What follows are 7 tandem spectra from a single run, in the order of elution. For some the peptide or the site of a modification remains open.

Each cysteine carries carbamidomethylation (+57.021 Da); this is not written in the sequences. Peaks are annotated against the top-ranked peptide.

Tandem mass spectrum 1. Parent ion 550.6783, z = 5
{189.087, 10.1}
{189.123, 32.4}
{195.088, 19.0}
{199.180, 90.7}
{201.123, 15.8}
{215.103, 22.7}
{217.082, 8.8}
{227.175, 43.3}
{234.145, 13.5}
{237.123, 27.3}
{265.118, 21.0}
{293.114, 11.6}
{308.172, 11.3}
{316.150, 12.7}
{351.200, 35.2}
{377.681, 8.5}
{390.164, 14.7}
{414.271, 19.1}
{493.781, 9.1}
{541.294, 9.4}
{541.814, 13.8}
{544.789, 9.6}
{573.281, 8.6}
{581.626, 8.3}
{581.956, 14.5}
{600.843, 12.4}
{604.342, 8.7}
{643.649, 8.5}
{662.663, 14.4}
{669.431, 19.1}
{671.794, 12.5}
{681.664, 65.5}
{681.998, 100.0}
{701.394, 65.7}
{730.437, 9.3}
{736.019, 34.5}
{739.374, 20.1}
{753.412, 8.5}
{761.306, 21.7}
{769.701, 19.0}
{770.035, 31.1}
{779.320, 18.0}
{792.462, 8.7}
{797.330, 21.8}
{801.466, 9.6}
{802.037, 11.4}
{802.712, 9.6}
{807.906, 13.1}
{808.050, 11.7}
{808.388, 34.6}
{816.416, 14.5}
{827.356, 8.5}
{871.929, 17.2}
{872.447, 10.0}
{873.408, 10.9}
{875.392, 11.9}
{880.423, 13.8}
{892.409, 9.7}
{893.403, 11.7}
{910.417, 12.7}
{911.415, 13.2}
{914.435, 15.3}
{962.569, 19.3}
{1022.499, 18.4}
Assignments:
604.342	y5+
701.394	y6+ +P
351.200	y6++
816.416	y7+ +D
544.789	y10++ +SGK
739.374	y15++
807.906	y16++ +H
871.929	y18++ +GA
581.626	y18+++
643.649	y19+++ +W
662.663	y20+++ +G
681.664	y21+++ +G
736.019	y22+++ +Y
769.701	y23+++ +T
808.050	y24+++ +D
227.175	b2+ +II
199.180	a2+
316.150	internal VDT
581.956	y18+++ iso1
681.998	y21+++ iso1
770.035	y23+++ iso1
808.388	y24+++ iso1
Rank 1: IIVDTYGGWGAHGGGAFSGKDPSKVDR via the M+2 peak [0.99]
Chemical formula: C122H183N35O38
From protein: S-adenosylmethionine synthase (NEMVEDRAFT_v1g233095, A7SEP6)
Stretches of unproven order: G10-A11, G13-F17, S18-K20, S23-R27

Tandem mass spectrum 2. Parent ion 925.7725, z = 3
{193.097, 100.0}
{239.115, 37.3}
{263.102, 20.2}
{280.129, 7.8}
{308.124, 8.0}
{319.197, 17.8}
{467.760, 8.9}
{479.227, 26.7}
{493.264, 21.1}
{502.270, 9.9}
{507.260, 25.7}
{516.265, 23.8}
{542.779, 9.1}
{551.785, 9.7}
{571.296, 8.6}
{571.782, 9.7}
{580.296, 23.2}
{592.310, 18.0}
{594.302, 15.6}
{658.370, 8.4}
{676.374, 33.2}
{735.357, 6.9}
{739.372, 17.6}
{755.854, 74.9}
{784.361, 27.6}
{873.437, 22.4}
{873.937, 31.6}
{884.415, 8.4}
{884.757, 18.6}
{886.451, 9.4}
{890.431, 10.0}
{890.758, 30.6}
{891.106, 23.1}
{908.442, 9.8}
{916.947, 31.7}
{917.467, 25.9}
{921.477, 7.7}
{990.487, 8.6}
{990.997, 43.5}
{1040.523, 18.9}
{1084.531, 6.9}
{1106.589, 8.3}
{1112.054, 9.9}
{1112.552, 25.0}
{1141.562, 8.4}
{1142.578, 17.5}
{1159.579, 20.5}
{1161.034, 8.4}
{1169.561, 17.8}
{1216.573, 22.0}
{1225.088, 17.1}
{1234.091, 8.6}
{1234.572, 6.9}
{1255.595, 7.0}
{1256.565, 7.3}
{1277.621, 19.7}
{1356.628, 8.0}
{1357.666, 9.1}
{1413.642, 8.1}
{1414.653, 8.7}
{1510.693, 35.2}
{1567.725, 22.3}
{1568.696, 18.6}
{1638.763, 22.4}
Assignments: none made
Rank 1: no confident match

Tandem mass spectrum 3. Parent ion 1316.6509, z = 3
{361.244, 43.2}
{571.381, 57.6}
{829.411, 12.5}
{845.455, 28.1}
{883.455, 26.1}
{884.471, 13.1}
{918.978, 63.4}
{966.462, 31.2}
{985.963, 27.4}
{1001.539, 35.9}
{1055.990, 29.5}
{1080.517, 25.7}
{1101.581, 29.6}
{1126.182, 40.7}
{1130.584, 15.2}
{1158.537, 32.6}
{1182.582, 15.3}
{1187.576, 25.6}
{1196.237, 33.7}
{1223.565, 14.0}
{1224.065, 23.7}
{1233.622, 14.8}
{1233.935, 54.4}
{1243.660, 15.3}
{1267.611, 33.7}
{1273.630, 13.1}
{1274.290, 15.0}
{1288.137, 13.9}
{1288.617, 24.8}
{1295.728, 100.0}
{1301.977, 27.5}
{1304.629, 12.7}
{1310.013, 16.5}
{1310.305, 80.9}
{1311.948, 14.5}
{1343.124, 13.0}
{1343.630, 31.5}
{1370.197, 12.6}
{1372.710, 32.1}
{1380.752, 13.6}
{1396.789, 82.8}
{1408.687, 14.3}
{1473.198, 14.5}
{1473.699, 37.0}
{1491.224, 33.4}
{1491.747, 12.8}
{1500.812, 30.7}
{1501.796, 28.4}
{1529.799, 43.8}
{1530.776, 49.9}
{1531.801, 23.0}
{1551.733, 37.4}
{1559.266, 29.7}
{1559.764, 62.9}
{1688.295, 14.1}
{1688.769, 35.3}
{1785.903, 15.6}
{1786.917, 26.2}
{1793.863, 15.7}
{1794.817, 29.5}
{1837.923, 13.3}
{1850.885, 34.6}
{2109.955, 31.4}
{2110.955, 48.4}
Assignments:
361.244	y3+ +ITK
571.381	y5+ +PI
845.455	y7+ +CN
1001.539	y9+ +GV
1130.584	y10+ +E
1243.660	y11+ +L
1372.710	y12+ +E
1500.812	y13+ +K
883.455	y15++ +HQ
918.978	y16++ +A
1559.266	y27++
829.411	b7+
966.462	b8+ +H
1080.517	b9+ +N
2109.955	b18+
1223.565	b21++ +AHQ
1408.687	b24++ +KEL
1473.198	b25++ +E
1688.295	b29++
1343.124	b23-H2O++
1343.630	b23-NH3++
1310.305	prec-NH3+++
1224.065	b21++ iso1
1473.699	b25++ iso1
1559.764	y27++ iso1
2110.955	b18+ iso1
Rank 1: ATLDWLEHNQSAEKEEIDAHQKELEGVCNPIITK via the M+2 peak [0.70] / ATLDWLEHNQ[+0.9840]SAEKEEIDAHQKELEGVCNPIITK via the M+1 peak [0.10] / ATLDWLEHN[+0.9840]QSAEKEEIDAHQKELEGVCNPIITK via the M+1 peak [0.05]
From protein: Heat shock protein 70 (NEMVEDRAFT_v1g195315, A7T144)

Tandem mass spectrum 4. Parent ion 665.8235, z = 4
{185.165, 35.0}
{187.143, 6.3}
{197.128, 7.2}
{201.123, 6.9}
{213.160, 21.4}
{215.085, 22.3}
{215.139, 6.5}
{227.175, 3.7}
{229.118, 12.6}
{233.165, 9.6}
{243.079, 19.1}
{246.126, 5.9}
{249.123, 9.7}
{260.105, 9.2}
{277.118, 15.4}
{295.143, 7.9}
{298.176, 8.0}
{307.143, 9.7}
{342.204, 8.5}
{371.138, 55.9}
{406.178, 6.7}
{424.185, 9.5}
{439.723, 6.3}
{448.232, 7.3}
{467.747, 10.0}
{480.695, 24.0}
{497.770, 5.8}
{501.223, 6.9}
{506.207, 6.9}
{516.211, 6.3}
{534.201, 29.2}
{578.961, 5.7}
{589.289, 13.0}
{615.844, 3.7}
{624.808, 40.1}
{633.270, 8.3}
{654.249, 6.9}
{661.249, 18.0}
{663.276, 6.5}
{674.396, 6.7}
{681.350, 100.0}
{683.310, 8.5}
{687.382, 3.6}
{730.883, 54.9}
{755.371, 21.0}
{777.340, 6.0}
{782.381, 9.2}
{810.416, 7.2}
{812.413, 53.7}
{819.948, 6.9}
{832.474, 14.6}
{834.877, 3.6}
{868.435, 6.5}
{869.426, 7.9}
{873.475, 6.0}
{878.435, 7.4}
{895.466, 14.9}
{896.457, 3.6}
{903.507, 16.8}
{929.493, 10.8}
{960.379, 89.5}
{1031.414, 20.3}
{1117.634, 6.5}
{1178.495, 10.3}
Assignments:
307.143	y2+ +CK
501.223	y4+ +GH
661.249	y5+ +C
960.379	y7+ +PW[+15.9949]
480.695	y7++
1031.414	y8+ +A
516.211	y8++
1178.495	y9+ +F
663.276	y10++ +F
777.340	y12++ +VE
589.289	y14+++ +VL
213.160	b2+ +IV
895.466	b8+
448.232	b8++
497.770	b9++ +V
878.435	b8-NH3+
439.723	b8-NH3++
185.165	a2+
342.204	internal LVE
406.178	internal EFF-H2O
424.185	internal EFF
Rank 1: IVKNPDNNVLVEFFAPW[+15.9949]CGHCK [0.50] / IVKNPDNNVLVEFFAP[+15.9949]WCGHCK [0.25]

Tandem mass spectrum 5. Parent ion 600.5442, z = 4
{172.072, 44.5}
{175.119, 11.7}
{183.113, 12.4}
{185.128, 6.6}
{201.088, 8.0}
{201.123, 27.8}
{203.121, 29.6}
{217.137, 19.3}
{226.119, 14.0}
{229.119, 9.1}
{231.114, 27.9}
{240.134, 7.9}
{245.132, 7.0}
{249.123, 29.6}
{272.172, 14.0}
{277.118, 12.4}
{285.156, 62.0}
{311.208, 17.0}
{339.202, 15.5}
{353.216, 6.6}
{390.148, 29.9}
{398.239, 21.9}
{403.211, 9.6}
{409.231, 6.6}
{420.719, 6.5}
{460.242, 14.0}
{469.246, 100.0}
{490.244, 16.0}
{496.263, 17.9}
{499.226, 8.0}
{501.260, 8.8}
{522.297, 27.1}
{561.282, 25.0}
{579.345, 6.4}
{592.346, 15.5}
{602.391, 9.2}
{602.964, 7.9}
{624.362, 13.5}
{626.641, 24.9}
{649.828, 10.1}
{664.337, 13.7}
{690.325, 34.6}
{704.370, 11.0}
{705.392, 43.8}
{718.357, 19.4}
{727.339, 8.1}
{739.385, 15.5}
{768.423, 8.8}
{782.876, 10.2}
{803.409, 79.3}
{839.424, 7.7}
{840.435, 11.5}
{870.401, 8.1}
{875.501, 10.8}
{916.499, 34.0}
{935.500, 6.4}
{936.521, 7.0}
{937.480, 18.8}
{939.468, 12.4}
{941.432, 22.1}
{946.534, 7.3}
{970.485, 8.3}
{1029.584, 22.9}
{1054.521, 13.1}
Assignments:
175.119	y1+ +R
272.172	y2+ +P
409.231	y3+ +H
496.263	y4+ +S
624.362	y5+ +K
739.385	y6+ +D
840.435	y7+ +T
420.719	y7++
937.480	y8+ +P
469.246	y8++
649.828	y11++ +FVD
718.357	y12++ +H
782.876	y13++ +E
839.424	y14++ +I
602.964	y15+++ +E
939.468	y16++ +A
626.641	y16+++
664.337	y17+++ +L
277.118	b2+ +EF
460.242	y8-H2O++
390.148	b3-H2O+
249.123	a2+
499.226	internal HFVD
Rank 1: EFMLAEIEHFVDPTDKSHPR via the M+1 peak [0.99]
Chemical formula: C107H160N28O33S
From protein: Glycine--tRNA ligase (NEMVEDRAFT_v1g162025, A7RRU7)
Stretches of unproven order: E1-F2, F10-D12

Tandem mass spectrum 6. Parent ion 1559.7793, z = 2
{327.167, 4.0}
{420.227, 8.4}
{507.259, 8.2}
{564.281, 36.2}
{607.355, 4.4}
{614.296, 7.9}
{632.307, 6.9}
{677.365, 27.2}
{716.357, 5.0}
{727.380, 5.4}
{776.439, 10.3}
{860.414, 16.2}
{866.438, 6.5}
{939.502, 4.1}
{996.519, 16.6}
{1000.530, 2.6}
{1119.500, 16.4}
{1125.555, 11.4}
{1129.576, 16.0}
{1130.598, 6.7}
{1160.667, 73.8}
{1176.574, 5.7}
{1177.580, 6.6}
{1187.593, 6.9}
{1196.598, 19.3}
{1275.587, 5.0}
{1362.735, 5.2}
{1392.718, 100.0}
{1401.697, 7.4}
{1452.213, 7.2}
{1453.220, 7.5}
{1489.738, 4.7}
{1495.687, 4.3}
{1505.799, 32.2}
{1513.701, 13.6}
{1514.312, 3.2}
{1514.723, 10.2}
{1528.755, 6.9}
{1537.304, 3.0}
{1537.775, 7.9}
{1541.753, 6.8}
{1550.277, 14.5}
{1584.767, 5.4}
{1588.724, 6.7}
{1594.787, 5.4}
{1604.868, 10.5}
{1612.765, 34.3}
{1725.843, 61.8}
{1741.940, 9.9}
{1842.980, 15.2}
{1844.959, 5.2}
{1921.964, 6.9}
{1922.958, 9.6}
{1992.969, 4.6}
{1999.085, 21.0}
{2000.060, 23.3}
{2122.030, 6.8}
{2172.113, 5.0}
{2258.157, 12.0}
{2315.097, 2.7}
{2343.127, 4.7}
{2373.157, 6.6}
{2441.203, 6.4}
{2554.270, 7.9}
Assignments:
420.227	y3+ +CIK
507.259	y4+ +S
564.281	y5+ +G
677.365	y6+ +I
776.439	y7+ +V
939.502	y8+ +Y
996.519	y9+ +G
1125.555	y10+ +E
1196.598	y11+ +A
1392.718	y13+ +PV
1505.799	y14+ +I
1604.868	y15+ +V
1741.940	y16+ +H
1842.980	y17+ +T
1999.085	y19+ +GV
2258.157	y22+ +SGD
1129.576	y22++
2373.157	y23+ +D
1401.697	y27++
1452.213	y28++ +T
632.307	b6+
860.414	b8+ +ID
1119.500	b11+ +SGD
1275.587	b13+ +GV
1513.701	b15+ +TH
1612.765	b16+ +V
1725.843	b17+ +I
1921.964	b19+ +PV
2122.030	b21+ +AE
2441.203	b24+ +GYV
2554.270	b25+ +I
614.296	b6-H2O+
727.380	b7-H2O+
1495.687	b15-H2O+
1584.767	a16+
1550.277	prec-H2O++
1922.958	b19+ iso1
Rank 1: TLTGCVIDSGDGVTHVIPVAEGYVIGSCIK via the M+1 peak [0.99]
Chemical formula: C135H221N35O45S2
From protein: Actin-related protein 3 (NEMVEDRAFT_v1g165941, A7S3B3)
Stretches of unproven order: T1-L2, G4-V6, S9-D11, G12-V13, P18-V19, C28-K30

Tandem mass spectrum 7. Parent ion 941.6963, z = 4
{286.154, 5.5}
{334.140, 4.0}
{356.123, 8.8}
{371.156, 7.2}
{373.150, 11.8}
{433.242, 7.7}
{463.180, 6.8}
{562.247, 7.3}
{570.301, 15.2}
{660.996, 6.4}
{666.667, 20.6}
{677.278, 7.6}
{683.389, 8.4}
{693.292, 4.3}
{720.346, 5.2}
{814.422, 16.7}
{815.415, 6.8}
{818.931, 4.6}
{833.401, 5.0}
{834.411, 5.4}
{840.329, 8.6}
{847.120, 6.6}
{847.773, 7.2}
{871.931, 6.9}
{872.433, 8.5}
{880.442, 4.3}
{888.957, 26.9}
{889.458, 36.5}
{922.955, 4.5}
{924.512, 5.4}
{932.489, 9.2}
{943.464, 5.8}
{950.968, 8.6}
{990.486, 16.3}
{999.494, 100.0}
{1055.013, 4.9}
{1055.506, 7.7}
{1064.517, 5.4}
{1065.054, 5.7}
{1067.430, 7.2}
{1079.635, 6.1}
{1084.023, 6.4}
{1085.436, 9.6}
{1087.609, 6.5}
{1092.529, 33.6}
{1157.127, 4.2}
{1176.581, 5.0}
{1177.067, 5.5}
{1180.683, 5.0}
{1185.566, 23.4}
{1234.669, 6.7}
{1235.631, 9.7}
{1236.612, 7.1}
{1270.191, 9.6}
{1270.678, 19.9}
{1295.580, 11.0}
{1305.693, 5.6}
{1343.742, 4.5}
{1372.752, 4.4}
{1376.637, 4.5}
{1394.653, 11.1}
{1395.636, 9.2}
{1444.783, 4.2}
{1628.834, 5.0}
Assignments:
433.242	y4+
570.301	y5+ +H
683.389	y6+ +I
924.512	y8+ +QL
1087.609	y9+ +Y
1234.669	y10+ +F
1305.693	y11+ +A
814.422	y14++ +GQH
871.931	y15++ +N[+0.9840]
950.968	y17++ +GT
999.494	y18++ +P
666.667	y18+++
1092.529	y20++ +GE
1185.566	y21++ +W
334.140	b3+ +FGE
463.180	b4+ +E
562.247	b5+ +V
677.278	b6+ +D
840.329	b7+ +Y
1085.436	b10+ +STG
1295.580	b12+ +PI
1394.653	b13+ +V
990.486	y18-H2O++
1055.013	y19-H2O++
1055.506	y19-NH3++
1084.023	y20-NH3++
1176.581	y21-H2O++
1177.067	y21-NH3++
1067.430	b10-H2O+
1376.637	b13-H2O+
286.154	internal VW
371.156	internal PGTN[+0.9840]
373.150	internal WGE
872.433	y15++ iso1
Rank 1: FGEEVDYSTGPIVWGEPGTN[+0.9840]GQHAFYQLIHQGTK [0.95]
Chemical formula: C171H243N43O54
From protein: Glucose-6-phosphate isomerase (NEMVEDRAFT_v1g189712, A7SGU1)
Stretches of unproven order: F1-E3, S8-G10, P11-I12, G15-E16, G18-T19, G21-H23, Q27-L28, Q31-K34

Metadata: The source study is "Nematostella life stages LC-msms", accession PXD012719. The origin of the sample is Nematostella vectensis. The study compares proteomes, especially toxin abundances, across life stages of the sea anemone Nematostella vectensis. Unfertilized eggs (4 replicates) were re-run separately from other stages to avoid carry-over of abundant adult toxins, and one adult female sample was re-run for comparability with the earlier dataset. The digest was prepared with trypsin. Instrument: Q Exactive, HCD.